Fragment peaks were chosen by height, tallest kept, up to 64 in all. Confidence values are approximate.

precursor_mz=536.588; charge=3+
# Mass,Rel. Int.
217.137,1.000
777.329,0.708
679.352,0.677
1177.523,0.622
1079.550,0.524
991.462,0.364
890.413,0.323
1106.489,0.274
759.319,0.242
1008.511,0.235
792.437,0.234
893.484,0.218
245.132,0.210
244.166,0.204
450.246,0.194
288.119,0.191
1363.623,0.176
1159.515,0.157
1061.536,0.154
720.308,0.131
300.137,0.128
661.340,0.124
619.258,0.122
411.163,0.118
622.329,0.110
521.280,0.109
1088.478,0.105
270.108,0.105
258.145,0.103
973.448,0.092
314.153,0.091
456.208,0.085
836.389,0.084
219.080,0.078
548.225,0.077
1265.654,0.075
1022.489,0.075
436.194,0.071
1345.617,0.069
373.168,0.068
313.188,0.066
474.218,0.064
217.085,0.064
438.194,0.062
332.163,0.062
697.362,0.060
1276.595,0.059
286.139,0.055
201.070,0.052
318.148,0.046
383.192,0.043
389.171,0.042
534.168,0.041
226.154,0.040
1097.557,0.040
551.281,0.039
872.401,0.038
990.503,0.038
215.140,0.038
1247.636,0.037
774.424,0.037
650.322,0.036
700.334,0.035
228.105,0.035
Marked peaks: 244.166 y2, 411.163 y3, 548.225 y4, 619.258 y5, 720.308 y6, 777.329 y7, 389.171 y7++, 890.413 y8, 991.462 y9, 1106.489 y10, 1177.523 y11, 1276.595 y12, 1363.623 y13, 245.132 b2, 332.163 b3, 226.154 y2-H2O, 313.188 y3-H3PO4, 450.246 y4-H3PO4, 521.280 y5-H3PO4, 622.329 y6-H3PO4, 679.352 y7-H3PO4, 759.319 y7-H2O, 792.437 y8-H3PO4, 872.401 y8-H2O, 893.484 y9-H3PO4, 973.448 y9-H2O, 1008.511 y10-H3PO4, 1088.478 y10-H2O, 1079.550 y11-H3PO4, 1159.515 y11-H2O, 1265.654 y13-H3PO4, 1345.617 y13-H2O, 314.153 b3-H2O, 700.334 b7-H2O, 217.137 a2, 201.070 MS-H2O internal, 215.140 TL internal, 219.080 MS internal, 258.145 SVA internal, 270.108 ADT-H2O internal, 286.139 VAD internal, 288.119 ADT internal, 300.137 MSV-H2O internal, 318.148 MSV internal
Sequences that fit:
1) LMSVADTLGTAHS[+79.9663]PK (0.99)
Mods: phosphorylation on S13; Calculated mass: 1606.7426 Da; Explained intensity: 87%; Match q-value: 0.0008; Measured neutral mass: 1606.742 Da; Peptide ends: one end was not made by the enzyme; Order taken from the database: L1-M2, P14-K15

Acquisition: Organism of origin: Homo sapiens. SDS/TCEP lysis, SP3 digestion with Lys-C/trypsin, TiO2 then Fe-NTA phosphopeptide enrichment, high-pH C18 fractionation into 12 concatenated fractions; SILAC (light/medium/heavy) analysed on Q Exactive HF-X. The protease used was trypsin. MS used: Q Exactive HF-X. Fragment m/z values are singly charged equivalents where a charge could be assigned, and as recorded otherwise.